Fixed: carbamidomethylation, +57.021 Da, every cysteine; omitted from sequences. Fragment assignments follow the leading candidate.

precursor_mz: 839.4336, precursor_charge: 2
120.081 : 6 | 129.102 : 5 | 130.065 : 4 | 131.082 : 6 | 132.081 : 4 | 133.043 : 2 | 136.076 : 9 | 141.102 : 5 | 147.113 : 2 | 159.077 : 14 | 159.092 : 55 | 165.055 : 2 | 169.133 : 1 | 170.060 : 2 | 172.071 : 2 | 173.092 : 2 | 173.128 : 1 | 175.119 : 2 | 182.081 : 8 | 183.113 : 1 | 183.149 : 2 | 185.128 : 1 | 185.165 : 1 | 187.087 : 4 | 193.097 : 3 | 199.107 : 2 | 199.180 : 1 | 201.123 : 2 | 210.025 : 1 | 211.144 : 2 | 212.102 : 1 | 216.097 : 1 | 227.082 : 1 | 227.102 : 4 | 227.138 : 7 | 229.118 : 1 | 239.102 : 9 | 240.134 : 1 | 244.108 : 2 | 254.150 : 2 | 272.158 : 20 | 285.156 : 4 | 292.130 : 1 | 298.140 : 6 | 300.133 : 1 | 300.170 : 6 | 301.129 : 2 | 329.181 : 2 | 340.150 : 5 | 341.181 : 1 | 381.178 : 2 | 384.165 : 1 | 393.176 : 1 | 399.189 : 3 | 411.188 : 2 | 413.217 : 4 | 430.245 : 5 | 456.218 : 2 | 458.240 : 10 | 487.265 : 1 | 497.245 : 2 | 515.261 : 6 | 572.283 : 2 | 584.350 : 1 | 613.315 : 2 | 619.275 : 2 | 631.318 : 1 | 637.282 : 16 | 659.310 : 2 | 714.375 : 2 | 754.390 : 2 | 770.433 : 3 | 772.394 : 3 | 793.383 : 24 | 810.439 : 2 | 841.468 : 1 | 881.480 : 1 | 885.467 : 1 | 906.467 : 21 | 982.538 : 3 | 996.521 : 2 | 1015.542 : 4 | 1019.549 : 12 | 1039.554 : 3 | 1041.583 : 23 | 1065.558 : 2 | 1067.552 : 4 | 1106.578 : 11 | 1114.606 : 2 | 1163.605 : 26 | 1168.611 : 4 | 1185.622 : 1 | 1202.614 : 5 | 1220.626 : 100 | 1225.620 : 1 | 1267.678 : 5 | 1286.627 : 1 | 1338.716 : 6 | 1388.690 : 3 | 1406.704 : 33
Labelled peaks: 182.081 y(1); 239.102 y(2); 340.150 y(3); 411.188 y(4); 637.282 y(6); 793.383 y(7); 906.467 y(8); 1019.549 y(9); 1106.578 y(10); 1163.605 y(11); 1220.626 y(12); 1406.704 y(13); 159.077 b(2); 272.158 b(3); 458.240 b(4); 515.261 b(5); 572.283 b(6); 659.310 b(7); 772.394 b(8); 1041.583 b(10); 1267.678 b(12); 1338.716 b(13); 393.176 y(4)-H2O; 619.275 y(6)-H2O; 1202.614 y(12)-H2O; 1388.690 y(13)-H2O; 254.150 b(3)-H2O; 497.245 b(5)-H2O; 754.390 b(8)-H2O; 131.082 a(2); 430.245 a(4); 487.265 a(5); 631.318 a(7); 173.092 int(AT); 173.128 int(SL-CO); 183.113 int(SL-H2O); 185.128 int(AL); 199.107 int(PE-CO); 201.123 int(SL); 227.102 int(PE); 244.108 int(WG); 298.140 int(PEA); 300.170 int(LW); 301.129 int(WGG); 399.189 int(PEAT); 136.076 immonium Y; 159.092 immonium W
Best match: SALWGGSLLRPEATGY
Reliability: very high
Other candidates: n/a
Calculated mass: 1676.8522 Da
Precursor error: +0.3 ppm
Bond coverage: 13 of 15
Taxon: Nematostella vectensis
Order not shown by the fragments: S1-A2, P11-E12

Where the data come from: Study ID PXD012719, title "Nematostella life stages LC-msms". The sample was sourced from Nematostella vectensis. Digestion protease: trypsin. Analysis was carried out on Q Exactive. The peak lists were processed by MaxQuant, which moves fragments of known charge to their 1+ m/z.